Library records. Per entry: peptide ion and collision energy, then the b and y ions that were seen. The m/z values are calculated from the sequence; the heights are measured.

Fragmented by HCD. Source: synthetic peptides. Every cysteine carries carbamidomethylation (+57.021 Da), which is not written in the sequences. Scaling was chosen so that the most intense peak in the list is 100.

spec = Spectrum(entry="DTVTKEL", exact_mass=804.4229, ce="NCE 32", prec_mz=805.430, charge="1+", mz=np.array([217.082,316.150,389.239,417.198,490.287,545.293,589.356,674.336,690.403]), height=np.array([41,48,84,96,65,12,15,100,9]), assignment=["b2","b3","y3","b4","y4","b5","y5","b6","y6"])

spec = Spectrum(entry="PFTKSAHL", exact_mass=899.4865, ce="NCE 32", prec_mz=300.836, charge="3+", mz=np.array([132.102,245.128,269.161,278.166,328.690,340.198,346.176,427.230,555.325,656.373]), height=np.array([18,40,100,6,4,20,8,35,19,12]), assignment=["y1","b2","y2","y5++","y6++","y3","b3","y4","y5","y6"])

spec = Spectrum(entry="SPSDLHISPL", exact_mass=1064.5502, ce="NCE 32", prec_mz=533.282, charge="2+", mz=np.array([132.102,185.092,229.155,272.124,316.187,319.151,375.693,387.151,419.209,467.735,489.766,500.235,637.294,679.414,750.378,794.441,837.410,881.473,978.525]), height=np.array([2,20,100,1,16,2,8,4,4,4,11,4,20,1,24,2,20,10,2]), assignment=["y1","b2","y2","b3","y3","b6++","b7++","b4","b8++","b9++","y9++","b5","b6","y6","b7","y7","b8","y8","y9"])

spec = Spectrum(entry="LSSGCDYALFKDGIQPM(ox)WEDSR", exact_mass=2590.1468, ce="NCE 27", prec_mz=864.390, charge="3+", mz=np.array([175.119,201.123,262.151,377.178,468.698,506.221,620.234,692.300,739.341,783.298,812.875,839.335,854.335,869.417,904.935,936.388,967.419,986.467,1043.981,1064.447,1123.996,1152.507,1196.023,1234.552,1239.539,1349.579,1414.631,1477.674,1527.715,1624.742,1655.773]), height=np.array([6,23,44,6,49,8,6,21,12,4,21,8,9,15,27,100,7,18,19,19,9,21,33,12,17,16,6,9,5,4,4]), assignment=["y1","b2","y2","y3","y7++","y4","b6","y5","y12++","b7","y13++","y6","b8","y14++","y15++","y7","b9","y16++","y17++","y8","y18++","y19++","y20++","y10","y21++","y11","b13","y12","b14","y13","b15"])

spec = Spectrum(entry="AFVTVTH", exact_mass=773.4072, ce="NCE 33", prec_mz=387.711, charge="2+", mz=np.array([156.077,219.113,257.124,356.193,457.241,556.309]), height=np.array([100,19,47,8,21,13]), assignment=["y1","b2","y2","y3","y4","y5"])

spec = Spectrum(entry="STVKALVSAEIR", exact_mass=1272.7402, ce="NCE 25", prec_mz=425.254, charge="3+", mz=np.array([175.119,189.087,244.645,288.161,288.203,300.689,337.695,393.740,416.250,417.246,487.287,488.283,493.803,543.338,575.315,593.861,600.372,674.383,699.440,786.472,787.467,858.504]), height=np.array([6,10,4,12,26,2,2,1,2,38,12,35,5,9,100,2,55,6,10,2,2,5]), assignment=["y1","b2","y4++","y5++","y2","b6++","y6++","b8++","b4","y3","b5","y4","y9++","y10++","y5","y11++","b6","y6","b7","b8","y7","y8"])